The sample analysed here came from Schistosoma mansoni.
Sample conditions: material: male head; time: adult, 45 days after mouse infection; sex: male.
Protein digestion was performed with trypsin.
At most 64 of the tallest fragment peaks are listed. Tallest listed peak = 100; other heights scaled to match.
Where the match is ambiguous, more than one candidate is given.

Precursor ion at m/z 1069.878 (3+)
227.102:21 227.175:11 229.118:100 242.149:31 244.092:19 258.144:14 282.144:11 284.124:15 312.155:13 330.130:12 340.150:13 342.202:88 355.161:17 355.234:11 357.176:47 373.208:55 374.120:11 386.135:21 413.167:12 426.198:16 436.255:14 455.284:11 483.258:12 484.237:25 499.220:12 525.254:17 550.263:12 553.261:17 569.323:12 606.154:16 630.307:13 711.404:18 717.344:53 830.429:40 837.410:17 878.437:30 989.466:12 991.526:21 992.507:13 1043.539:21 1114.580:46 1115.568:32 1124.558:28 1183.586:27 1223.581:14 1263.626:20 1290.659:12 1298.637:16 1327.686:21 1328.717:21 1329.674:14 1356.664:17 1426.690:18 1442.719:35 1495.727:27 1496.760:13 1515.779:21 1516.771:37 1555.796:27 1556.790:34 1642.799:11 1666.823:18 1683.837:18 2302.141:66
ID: unidentified